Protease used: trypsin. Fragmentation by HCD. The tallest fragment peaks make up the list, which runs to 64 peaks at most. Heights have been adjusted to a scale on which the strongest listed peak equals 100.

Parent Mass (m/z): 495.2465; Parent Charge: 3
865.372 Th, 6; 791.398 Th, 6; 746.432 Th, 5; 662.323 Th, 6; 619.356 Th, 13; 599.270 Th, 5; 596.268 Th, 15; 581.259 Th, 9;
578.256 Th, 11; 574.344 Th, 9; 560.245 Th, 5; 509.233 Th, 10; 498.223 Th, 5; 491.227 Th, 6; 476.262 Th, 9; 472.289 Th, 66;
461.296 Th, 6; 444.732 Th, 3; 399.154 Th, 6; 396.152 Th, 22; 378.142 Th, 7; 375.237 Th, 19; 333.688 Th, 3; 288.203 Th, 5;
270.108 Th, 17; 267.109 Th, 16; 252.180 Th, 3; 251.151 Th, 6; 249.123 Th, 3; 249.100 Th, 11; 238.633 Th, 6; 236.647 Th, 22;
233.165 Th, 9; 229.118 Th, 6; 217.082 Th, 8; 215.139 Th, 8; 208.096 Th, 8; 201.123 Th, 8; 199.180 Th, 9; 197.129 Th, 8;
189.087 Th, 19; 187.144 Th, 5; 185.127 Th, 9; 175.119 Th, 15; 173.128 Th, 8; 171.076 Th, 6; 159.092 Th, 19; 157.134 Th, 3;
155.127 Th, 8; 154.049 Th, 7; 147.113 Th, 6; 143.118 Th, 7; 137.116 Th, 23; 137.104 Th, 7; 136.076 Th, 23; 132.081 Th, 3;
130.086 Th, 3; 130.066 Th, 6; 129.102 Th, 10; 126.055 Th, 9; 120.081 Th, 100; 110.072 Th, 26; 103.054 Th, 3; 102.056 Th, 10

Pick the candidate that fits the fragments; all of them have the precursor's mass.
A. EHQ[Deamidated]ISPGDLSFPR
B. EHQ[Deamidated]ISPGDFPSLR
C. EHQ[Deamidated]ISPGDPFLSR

Select B (EHQ[Deamidated]ISPGDFPSLR).

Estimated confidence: confident, 99%
Peak labels: y1 175.119; y2 288.203; y3 375.237; y4 472.289; y4 2+ 236.647; y5 619.356; y7 791.398; y8 2+ 444.732; b2 267.109; b3 396.152; b4 509.233; b5 596.268; b8 865.372; b2-H2O 249.100; b3-H2O 378.142; b4-H2O 491.227; b5-H2O 578.256; a1 102.056; internal IS-CO 173.128; internal IS 201.123; internal PGD 270.108; immonium H 110.072; immonium F 120.081